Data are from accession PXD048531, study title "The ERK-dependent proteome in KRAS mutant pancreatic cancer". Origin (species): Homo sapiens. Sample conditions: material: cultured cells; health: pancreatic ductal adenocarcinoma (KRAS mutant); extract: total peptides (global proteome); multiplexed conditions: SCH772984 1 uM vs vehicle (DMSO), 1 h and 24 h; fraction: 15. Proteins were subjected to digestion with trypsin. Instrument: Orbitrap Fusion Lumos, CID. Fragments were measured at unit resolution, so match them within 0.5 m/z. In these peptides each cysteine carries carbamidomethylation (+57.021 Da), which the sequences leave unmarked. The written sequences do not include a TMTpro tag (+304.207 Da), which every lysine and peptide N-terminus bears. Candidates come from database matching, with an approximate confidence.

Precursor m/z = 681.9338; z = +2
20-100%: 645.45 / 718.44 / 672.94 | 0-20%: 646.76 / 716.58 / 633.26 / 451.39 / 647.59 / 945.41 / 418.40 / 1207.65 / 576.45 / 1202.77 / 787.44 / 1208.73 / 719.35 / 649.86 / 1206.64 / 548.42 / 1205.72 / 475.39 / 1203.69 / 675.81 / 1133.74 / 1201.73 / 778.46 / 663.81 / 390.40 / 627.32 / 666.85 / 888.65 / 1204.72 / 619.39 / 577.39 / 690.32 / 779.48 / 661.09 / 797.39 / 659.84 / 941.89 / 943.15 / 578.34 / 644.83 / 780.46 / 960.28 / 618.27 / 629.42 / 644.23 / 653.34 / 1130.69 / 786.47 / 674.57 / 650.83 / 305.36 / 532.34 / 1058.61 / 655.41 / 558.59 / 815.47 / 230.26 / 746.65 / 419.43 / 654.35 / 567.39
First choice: LGTAAPPK
Estimated confidence: confident, 99%
Close rivals: none found
PTMs: only the fixed ones; Calculated mass: 1361.8528 Da; Precursor mass error: +0.2 ppm; Backbone bonds with an ion: 6 of 7; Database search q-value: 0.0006; Organism: Homo sapiens; Residues whose order the peaks leave open: none
Matched peaks: y1 (451.39) | y3 (645.45) | y4 (716.58) | y6 (888.65) | b1 (418.40) | b2 (475.39) | b3 (576.45) | b5 (718.44) | b4-H2O (629.42) | a1 (390.40) | prec-H2O^2 (672.94) | b1 iso1 (419.43) | b3 iso1 (577.39) | b5 iso1 (719.35)